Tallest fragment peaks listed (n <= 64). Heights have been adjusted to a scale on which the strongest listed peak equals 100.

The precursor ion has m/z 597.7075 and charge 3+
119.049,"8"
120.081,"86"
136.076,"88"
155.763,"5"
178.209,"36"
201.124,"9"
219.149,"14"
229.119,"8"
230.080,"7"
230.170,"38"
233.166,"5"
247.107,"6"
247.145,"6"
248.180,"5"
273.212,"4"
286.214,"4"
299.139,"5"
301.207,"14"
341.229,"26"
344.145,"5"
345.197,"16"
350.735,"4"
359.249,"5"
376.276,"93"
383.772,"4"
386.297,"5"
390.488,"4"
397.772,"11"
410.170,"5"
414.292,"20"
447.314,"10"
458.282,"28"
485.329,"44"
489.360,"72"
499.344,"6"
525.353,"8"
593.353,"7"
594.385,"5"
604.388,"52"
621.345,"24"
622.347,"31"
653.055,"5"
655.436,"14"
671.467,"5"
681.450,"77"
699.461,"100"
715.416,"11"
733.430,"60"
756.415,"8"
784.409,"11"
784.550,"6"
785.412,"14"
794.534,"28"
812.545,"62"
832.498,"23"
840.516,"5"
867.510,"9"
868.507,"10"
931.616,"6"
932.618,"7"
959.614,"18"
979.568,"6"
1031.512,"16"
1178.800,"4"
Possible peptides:
- [TMT6plex]-AIALTLFVEDIK[TMT6plex] (confidence 99%)
Mods: a TMT 6/10/11-plex tag on the N-terminus and a TMT 6/10/11-plex tag on K12
Formula: C79[13C]8H145N15[15N]2O22
Bond coverage: 10 of 11
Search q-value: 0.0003
Taxon: Felis catus
Measured neutral mass: 1790.101 Da
Order not fixed by the main ion series: L4-T5
Annotation:
- y1, 376.276
- y2, 489.360
- y3, 604.388
- y4, 733.430
- y5, 832.498
- y6, 979.568
- b1, 301.207
- b2, 414.292
- b3, 485.329
- b5, 699.461
- b6, 812.545
- b7, 959.614
- y1-NH3, 359.249
- y4-H2O, 715.416
- b5-H2O, 681.450
- b6-H2O, 794.534
- a1, 273.212
- a2, 386.297
- a5, 671.467
- a6, 784.550
- a7, 931.616
- int VE-CO, 201.124
- int FV-CO, 219.149
- int VE, 229.119
- int FV, 247.145
- int VED, 344.145
- imm. F, 120.081
- intact tag, 230.170
- a7 iso1, 932.618

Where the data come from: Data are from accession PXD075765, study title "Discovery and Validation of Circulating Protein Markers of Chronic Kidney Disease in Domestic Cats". The specimen is from Felis catus. Protease used: trypsin. Spectrometer: Orbitrap Fusion Lumos.